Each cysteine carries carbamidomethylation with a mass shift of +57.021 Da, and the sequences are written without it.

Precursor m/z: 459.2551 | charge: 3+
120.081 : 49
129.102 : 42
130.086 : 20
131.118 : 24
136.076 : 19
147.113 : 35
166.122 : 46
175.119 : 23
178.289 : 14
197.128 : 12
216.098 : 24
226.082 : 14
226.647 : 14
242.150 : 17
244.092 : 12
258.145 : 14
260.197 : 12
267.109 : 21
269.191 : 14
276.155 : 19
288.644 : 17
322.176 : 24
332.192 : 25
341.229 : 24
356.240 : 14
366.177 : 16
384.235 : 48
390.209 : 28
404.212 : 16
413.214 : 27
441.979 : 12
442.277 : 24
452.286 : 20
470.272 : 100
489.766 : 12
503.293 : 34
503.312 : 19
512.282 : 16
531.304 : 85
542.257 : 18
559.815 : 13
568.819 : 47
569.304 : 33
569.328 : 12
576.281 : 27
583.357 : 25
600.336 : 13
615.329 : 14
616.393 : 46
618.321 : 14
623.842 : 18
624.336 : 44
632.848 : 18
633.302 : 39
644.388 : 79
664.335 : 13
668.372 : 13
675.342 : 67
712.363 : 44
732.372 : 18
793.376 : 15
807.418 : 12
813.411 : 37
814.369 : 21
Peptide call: RNIFLVGPM[Oxidation]GAGK
Assignment confidence: 99%
Formula: C61H102N18O16S | Precursor mass error: -0.5 ppm | Intensity explained: 38% | Bonds covered: 7 of 12 | Protein match: Shikimate kinase 1 (aroK, P0A6D9) | Position in protein: 5-17 | Residues whose order the peaks leave open: R1-I3, P8-M9, G10-G12
Ion assignments:
- 531.304: b4
- 644.388: b5
- 120.081: imm(F)
- 384.235: b3
- 616.393: a5
- 129.102: y1-H2O
- 633.302: y7
- 147.113: y1
- 569.304: y7-CH4SO
- 576.281: y6
- 332.192: y4
- 130.086: y1-NH3
- 503.312: a4
- 732.372: y8
- 288.644: y6++
- 512.282: y6-CH4SO
- 258.145: y3-NH3
- 615.329: b12++
- 356.240: a3
- 668.372: y8-CH4SO

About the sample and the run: The sample comes from Escherichia coli. Sample details: run type: fraction series; strain: K12; material: affinity pull-down eluate from cell lysate; genotype: SPA-tagged nusG; treatment: anti-FLAG pull-down, bait NusG; extract: sulfo-SDA crosslinked tryptic peptides, peptide size exclusion fraction; fraction: SEC fraction 10. Protease: trypsin. MS used: Orbitrap Fusion Lumos.